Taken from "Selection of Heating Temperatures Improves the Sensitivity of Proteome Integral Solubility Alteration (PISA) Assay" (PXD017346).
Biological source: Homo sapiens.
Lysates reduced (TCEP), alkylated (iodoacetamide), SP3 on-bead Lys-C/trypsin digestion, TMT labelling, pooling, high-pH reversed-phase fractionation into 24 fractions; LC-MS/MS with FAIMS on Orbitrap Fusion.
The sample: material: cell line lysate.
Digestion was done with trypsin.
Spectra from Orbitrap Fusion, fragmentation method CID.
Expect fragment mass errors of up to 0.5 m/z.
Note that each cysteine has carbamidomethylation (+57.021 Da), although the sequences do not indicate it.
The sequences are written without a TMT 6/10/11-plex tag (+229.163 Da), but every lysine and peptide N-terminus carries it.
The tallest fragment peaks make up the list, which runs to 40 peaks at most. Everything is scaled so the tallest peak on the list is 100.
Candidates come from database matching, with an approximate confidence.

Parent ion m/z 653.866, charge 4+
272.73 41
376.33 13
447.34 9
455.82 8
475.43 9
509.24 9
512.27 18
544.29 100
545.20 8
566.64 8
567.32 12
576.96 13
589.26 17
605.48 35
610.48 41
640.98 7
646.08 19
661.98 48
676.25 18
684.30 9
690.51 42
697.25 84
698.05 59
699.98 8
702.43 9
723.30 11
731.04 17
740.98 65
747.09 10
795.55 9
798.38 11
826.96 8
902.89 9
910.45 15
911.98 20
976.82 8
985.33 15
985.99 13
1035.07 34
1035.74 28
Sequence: FFSEAVIEGLASDGGLFVPAK
How sure: high
Mods: only the fixed ones; Molecular formula: C117[13C]8H192N24[15N]2O34; Theoretical neutral mass: 2611.4303 Da; Share of listed intensity explained: 69%; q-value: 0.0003; From protein: Threonine synthase-like 1 (THNSL1, Q8IYQ7); Position in protein: 250-270; Taxon: Homo sapiens
Peaks accounted for: 272.73 [y3++] | 376.33 [y1] | 447.34 [y2] | 455.82 [b6++] | 509.24 [y8++] | 544.29 [y3] | 545.20 [y3 M+1] | 576.96 [b8++] | 605.48 [b9++] | 610.48 [y10++] | 646.08 [y11++] | 661.98 [b10++] | 697.25 [b11++] | 702.43 [y12++] | 731.04 [y13++] | 740.98 [b12++] | 795.55 [y14++] | 798.38 [b13++] | 826.96 [b14++] | 910.45 [b6] | 911.98 [b16++] | 985.33 [b17++] | 1035.07 [b18++]